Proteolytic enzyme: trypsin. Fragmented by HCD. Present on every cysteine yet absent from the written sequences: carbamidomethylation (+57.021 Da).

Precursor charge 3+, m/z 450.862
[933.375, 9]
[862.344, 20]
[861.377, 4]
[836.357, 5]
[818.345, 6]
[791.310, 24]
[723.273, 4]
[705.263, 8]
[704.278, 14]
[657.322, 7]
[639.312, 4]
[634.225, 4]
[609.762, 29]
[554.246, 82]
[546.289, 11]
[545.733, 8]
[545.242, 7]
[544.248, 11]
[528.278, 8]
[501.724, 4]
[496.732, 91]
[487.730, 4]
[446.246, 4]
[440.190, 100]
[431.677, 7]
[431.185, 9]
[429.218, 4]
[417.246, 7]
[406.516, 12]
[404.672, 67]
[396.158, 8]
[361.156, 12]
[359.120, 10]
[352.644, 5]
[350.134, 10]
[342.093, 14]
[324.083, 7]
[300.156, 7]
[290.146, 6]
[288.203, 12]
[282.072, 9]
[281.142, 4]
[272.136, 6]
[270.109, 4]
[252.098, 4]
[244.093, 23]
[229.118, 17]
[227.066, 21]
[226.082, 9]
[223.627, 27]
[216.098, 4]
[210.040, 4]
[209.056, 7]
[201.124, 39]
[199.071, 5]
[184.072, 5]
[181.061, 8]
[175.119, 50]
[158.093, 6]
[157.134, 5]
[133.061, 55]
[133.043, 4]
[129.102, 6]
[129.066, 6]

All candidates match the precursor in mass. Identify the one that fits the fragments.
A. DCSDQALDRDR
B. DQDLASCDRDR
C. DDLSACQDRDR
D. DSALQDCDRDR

Result: B, DQDLASCDRDR. Matched b and y ions per candidate: 5 for A, 12 for B, 6 for C and 6 for D.

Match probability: 99%
Annotation: y1 175.12, y2 290.15, y3 446.25, y3^2 223.63, y4^2 281.14, y5^2 361.16, y6^2 404.67, y7^2 440.19, y8^2 496.73, y9^2 554.25, b2 244.09, b3 359.12, y1-NH3 158.09, y2-H2O 272.14, y3-NH3 429.22, y4-NH3 544.25, y5-NH3 704.28, y5-NH3^2 352.64, y6-NH3 791.31, y6-NH3^2 396.16, y7-NH3 862.34, y7-H2O^2 431.19, y7-NH3^2 431.68, y8-H2O^2 487.73, y9-H2O^2 545.24, y9-NH3^2 545.73, y10-NH3^2 609.76, b2-H2O 226.08, b2-NH3 227.07, b3-NH3 342.09, a2 216.10, internal-DL-CO 201.12, internal-DL 229.12, internal-DLA 300.16, Imm-C(cam) 133.04